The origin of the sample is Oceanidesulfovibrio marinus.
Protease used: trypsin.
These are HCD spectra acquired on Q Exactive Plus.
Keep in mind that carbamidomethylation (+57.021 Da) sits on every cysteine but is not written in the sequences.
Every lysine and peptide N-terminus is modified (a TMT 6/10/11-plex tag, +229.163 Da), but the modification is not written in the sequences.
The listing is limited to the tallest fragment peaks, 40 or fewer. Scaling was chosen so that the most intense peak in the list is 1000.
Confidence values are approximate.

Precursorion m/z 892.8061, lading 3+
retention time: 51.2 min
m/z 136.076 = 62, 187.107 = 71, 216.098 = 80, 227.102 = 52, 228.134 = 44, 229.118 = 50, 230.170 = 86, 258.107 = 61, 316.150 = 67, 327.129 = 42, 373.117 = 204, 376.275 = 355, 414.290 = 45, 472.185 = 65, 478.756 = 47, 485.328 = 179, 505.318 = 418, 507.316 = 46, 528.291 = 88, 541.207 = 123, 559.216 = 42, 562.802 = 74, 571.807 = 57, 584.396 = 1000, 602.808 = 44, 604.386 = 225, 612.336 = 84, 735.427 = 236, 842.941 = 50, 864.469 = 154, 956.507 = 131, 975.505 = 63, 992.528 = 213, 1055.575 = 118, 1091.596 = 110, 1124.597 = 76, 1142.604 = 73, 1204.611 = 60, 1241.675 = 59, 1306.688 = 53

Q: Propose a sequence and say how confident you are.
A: ALAVPCDVSVESQVQEMVEK (confidence 99%)

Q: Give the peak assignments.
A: 376.275 is y1 | 505.318 is y2 | 604.386 is y3 | 735.427 is y4 | 864.469 is y5 | 992.528 is y6 | 1091.596 is y7 | 1306.688 is y9 | 414.290 is b2 | 485.328 is b3 | 584.396 is b4 | 956.507 is b7 | 1055.575 is b8 | 1142.604 is b9 | 1241.675 is b10 | 975.505 is y6-NH3 | 1124.597 is b9-H2O | 187.107 is internal VS | 216.098 is internal SQ | 228.134 is internal QV | 229.118 is internal VE | 258.107 is internal QE | 316.150 is internal SVE | 373.117 is internal PCD | 472.185 is internal VPCD | 559.216 is internal PCDVS | 230.170 is cleaved tag

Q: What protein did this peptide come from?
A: SDR family oxidoreductase (E8L03_01945, A0ABX6NC63), residues 58 to 77; it is shared, with other genes numbering 1.

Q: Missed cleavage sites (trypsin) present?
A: None were missed.

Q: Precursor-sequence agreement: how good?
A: The calculated m/z comes out at 892.8045, for an error of +1.8 ppm.

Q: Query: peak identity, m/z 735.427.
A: m/z 735.427 is due to y4, that is, the last 4 residues (MVEK), charge 1+.